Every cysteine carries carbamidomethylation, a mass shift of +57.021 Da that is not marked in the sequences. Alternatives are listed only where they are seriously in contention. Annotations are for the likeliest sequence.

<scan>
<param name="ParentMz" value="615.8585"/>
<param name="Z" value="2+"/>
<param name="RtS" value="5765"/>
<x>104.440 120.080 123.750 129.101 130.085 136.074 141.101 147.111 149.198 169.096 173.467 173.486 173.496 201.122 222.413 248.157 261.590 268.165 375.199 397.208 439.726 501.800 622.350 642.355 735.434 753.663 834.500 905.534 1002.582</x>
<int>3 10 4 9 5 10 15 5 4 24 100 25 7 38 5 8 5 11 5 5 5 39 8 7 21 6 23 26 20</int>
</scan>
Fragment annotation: {"y1": 147.111, "y2": 248.157, "y5": 622.350, "y6": 735.434, "y7": 834.500, "y8": 905.534, "y9": 1002.582, "y9++": 501.800, "b4": 397.208, "y1-H2O": 129.101, "y1-NH3": 130.085, "a2": 201.122, "internal PA-CO": 141.101, "internal PA": 169.096, "internal PAV": 268.165, "internal INF": 375.199, "internal PAVINF": 642.355, "immonium F": 120.080}
Peptide: DLPAVINFITK
P(correct): 99%
Mods: none
Formula: C58H95N13O16
Monoisotopic mass: 1229.7020 Da
Precursor error: +0.4 ppm
Matched intensity: 62%
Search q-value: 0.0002
Protein: Lipase (H4Q32_016663, A0ABQ8M6P6)
Protein positions: 158-168
Neutral mass: 1229.702 Da
Order not fixed by the main ion series: D1-L2, N7-I9

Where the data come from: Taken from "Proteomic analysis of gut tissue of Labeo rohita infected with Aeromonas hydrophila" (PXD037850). This sample is of Labeo rohita origin. Conditions of this sample: material: intestine tissue; treatment: vehicle (PBS injection); time: 48 hours post infection. The proteins had been digested by trypsin. MS instrument: Orbitrap Fusion | fragmentation: HCD.